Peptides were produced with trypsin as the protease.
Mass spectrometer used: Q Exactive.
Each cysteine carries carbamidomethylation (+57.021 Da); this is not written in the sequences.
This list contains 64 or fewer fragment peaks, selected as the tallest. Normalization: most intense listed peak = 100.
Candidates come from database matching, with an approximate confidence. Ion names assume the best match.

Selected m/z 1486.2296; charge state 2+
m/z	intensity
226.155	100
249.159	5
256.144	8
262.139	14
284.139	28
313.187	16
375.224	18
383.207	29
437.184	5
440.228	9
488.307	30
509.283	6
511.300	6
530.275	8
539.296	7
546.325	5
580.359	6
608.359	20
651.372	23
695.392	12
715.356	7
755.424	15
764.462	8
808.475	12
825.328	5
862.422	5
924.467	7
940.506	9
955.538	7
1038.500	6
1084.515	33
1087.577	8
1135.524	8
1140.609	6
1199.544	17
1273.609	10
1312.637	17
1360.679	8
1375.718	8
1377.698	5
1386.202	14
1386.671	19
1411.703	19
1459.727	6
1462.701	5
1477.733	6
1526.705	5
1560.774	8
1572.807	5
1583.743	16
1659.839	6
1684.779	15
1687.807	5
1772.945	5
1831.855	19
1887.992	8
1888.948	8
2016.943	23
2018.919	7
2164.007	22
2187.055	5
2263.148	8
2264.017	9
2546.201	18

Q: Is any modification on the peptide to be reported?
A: No, there is none to report.

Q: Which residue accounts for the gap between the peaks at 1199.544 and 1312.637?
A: The distance between the peaks is 113.093, which fits the residue mass of leucine or isoleucine (L/I), 113.084.

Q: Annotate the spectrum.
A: 226.155: int. PK, 1084.515: y8, 488.307: y4, 383.207: int. PWV, 284.139: int. PW, 651.372: y5, 2016.943: y17, 2164.007: y18, 608.359: int. PKPWV, 1411.703: y11, 1831.855: y15, 2546.201: y21, 375.224: y3, 1312.637: y10, 1199.544: y9, 1583.743: y13, 313.187: int. SPK, 755.424: int. PKPWVF, 1684.779: y14, 262.139: y2, 1386.202: y23²⁺, 808.475: b7, 1273.609: y21²⁺, 256.144: int. PW-CO, 764.462: y6, 1560.774: b14, 530.275: int. PWVF, 715.356: int. PWVFGQ, 955.538: b8, 511.300: int. KPWV, 509.283: int. PKPW, 1659.839: b15, 1477.733: precursor-NH3²⁺, 1140.609: b10, 1526.705: y12, 1772.945: b16, 437.184: int. CLY

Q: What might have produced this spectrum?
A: ISPKPWVFGQFTGDVLDCCLYLLDK
Confidence in the match: 0.90

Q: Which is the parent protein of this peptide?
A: Transglutaminase-like domain-containing protein (DPMN_092278, A0A9D4L232), residues 257 to 281; number of other genes with the same peptide: 2.